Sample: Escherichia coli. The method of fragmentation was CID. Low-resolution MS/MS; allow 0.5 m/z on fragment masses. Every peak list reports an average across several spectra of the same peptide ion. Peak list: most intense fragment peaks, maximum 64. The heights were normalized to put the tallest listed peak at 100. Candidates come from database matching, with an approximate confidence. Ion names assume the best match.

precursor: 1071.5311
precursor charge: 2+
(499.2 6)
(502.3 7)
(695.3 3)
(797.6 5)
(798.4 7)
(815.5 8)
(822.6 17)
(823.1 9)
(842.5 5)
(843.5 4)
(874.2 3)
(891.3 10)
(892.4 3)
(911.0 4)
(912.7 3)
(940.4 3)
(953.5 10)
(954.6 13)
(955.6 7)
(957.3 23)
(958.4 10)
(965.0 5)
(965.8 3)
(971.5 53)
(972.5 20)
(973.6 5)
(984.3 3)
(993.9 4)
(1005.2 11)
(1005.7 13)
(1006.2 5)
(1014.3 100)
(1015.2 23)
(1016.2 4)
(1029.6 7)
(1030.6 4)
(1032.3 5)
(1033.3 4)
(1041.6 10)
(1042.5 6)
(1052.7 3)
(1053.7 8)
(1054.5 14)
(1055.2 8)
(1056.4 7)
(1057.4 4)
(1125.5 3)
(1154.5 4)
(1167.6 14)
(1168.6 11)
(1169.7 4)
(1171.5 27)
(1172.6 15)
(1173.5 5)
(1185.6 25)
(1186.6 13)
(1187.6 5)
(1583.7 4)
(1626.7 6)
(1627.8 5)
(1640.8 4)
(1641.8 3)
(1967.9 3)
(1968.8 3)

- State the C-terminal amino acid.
  Arginine (R)

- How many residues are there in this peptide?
  18 residues.

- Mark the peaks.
  502.3 y_4
971.5 y_8
1185.6 y_10
822.6 y_14^2
891.3 y_15^2
1014.3 y_17^2
499.2 b_4
695.3 b_6
842.5 b_7
957.3 b_8
1171.5 b_10
1640.8 b_14
1967.9 b_17
953.5 y_8-H2O
954.6 y_8-NH3
1167.6 y_10-H2O
1626.7 y_14-NH3
1005.2 y_17-H2O^2
955.6 y_8-NH3 isotope
958.4 b_8 isotope
972.5 y_8 isotope
1168.6 y_10-H2O isotope
1172.6 b_10 isotope
1186.6 y_10 isotope
1627.8 y_14-NH3 isotope
1641.8 b_14 isotope
1968.8 b_17 isotope

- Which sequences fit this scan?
  DVFHPVFDVDQQGRPVMR
Assignment confidence: 99%

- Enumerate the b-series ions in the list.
  b4, b6, b7, b8, b10, b14 and b17.

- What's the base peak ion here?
  m/z 1014.3 is labelled y_17^2, which refers to the last 17 residues (VFHPVFDVDQQGRPVMR), charge 2+.

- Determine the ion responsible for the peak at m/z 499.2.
  Peak at m/z 499.2, assigned b_4: the first 4 residues (DVFH), charge 1+.

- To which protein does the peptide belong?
  Glutarate 2-hydroxylase (glaH, P76621), residues 225 to 242.